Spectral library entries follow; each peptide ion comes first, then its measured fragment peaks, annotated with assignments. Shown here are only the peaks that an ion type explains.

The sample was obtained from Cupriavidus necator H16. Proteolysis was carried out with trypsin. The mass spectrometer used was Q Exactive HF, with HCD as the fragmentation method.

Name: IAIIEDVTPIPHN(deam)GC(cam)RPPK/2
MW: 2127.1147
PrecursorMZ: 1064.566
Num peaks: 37
185.128 13 b_2
298.213 34 b_3
341.218 22 y_3
358.160 9 IED internal
383.303 7 a_4
411.295 10 b_4
427.255 12 AIIE internal
471.246 6 IIED internal
532.259 13 y_9(2+)
540.340 6 b_5
637.330 8 y_11(2+)
655.369 20 b_6
687.851 10 y_12(2+)
714.371 89 y_6
726.438 8 a_7
737.384 11 y_13(2+)
754.436 15 b_7
794.897 12 y_14(2+)
829.399 54 y_7
837.472 12 b_8-H2O
855.482 17 b_8
915.961 11 y_16(2+)
934.525 6 b_9-H2O
952.534 7 b_9
966.456 6 y_8
972.497 9 y_17(2+)
1046.486 9 y_9-NH3
1055.562 26 parent-H2O(2+)
1056.061 42 parent-NH3(2+)
1273.647 100 y_11
1299.729 19 b_12
1374.697 48 y_12
1414.757 30 b_13
1473.765 14 y_13
1588.789 13 y_14
1717.839 16 y_15
1787.922 10 b_16
Confidence in the match: near certain, 99%

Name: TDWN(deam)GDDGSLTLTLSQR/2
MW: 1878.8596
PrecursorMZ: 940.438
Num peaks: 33
159.092 100 Imm-W
175.119 12 y_1
189.087 5 a_2
217.082 12 b_2
288.083 3 N(deam)GD internal
302.114 7 DW internal
303.177 8 y_2
359.136 3 WN(deam)G internal
385.151 4 b_3-H2O
390.209 33 y_3
403.110 4 N(deam)GDD internal
403.161 7 b_3
474.162 7 DWN(deam)G internal
503.294 26 y_4
518.189 3 b_4
604.341 47 y_5
717.426 30 y_6
818.473 45 y_7
823.396 4 y_15-H2O(2+)
823.894 5 y_15-NH3(2+)
832.400 28 y_15(2+)
931.440 3 parent-H2O(2+)
931.557 26 y_8
931.933 5 parent-NH3(2+)
1018.590 14 y_9
1044.385 3 b_10-H2O
1075.610 38 y_10
1190.639 24 y_11
1305.667 18 y_12
1362.687 14 y_13
1459.703 7 y_14-H2O
1460.697 8 y_14-NH3
1477.713 58 y_14
Confidence in the match: near certain, 99%

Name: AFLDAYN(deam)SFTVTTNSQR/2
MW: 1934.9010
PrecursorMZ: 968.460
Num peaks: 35
136.076 11 Imm-Y
175.119 8 y_1
191.118 32 a_2
219.113 45 b_2
229.119 9 LD internal
235.108 4 AY internal
261.160 4 FL internal
300.156 14 LDA internal
303.178 8 y_2
332.197 9 b_3
350.135 6 DAY internal
376.187 12 FLD internal
390.210 6 y_3
447.224 19 b_4
490.267 9 a_5
504.252 9 y_4
518.261 15 b_5
605.301 15 y_5
653.330 4 a_6
681.324 4 b_6
706.348 48 y_6
709.833 6 y_12(2+)
805.417 19 y_7
906.465 28 y_8
1053.533 38 y_9
1140.566 33 y_10
1237.583 7 y_11-H2O
1238.577 10 y_11-NH3
1255.593 100 y_11
1400.646 4 y_12-H2O
1401.644 4 y_12-H2O isotope
1418.656 54 y_12
1489.693 17 y_13
1604.721 21 y_14
1717.806 4 y_15
Confidence in the match: near certain, 99%

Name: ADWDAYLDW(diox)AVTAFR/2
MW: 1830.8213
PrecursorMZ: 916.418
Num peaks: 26
136.076 9 Imm-Y
159.092 66 Imm-W
175.119 21 y_1
187.071 9 b_2
274.119 6 DW-CO internal
302.113 34 DW internal
322.187 11 y_2
350.134 9 DAY internal
373.155 17 b_3
393.224 15 y_3
417.140 12 DWD internal
470.167 7 b_4-H2O
488.178 27 b_4
494.272 34 y_4
531.220 5 a_5
559.215 22 b_5
593.341 13 y_5
664.378 12 y_6
722.278 11 b_6
865.421 11 y_7-NH3
882.447 29 y_7
997.474 72 y_8
1110.558 100 y_9
1273.621 83 y_10
1344.659 38 y_11
1459.685 27 y_12
Confidence in the match: very likely, 90%

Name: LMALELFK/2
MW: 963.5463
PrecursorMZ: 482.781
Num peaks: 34
84.045 2 Imm-E-H2O
84.081 3 Imm-K-NH3
86.097 100 Imm-L/I
102.055 2 Imm-E
104.053 12 Imm-M
120.081 8 Imm-F
129.102 7 y_1-H2O
130.086 3 y_1-NH3
147.113 10 y_1
157.134 7 AL-CO internal
175.090 2 MA-CO internal
185.129 13 AL internal
203.085 3 MA internal
215.140 3 LE-CO internal
217.137 86 a_2
233.165 1 LF-CO internal
243.134 8 LE internal
245.132 21 b_2
261.160 1 LF internal
276.171 3 y_2-H2O
294.181 23 y_2
314.171 21 ALE internal
316.169 6 b_3
356.218 4 LEL internal
390.203 2 ELF internal
407.265 14 y_3
427.255 12 ALEL internal
445.211 6 MALE internal
518.298 2 y_4-H2O
536.309 9 y_4
558.296 3 b_5
649.392 12 y_5
720.429 56 y_6
851.470 15 y_7
Confidence in the match: near certain, 99%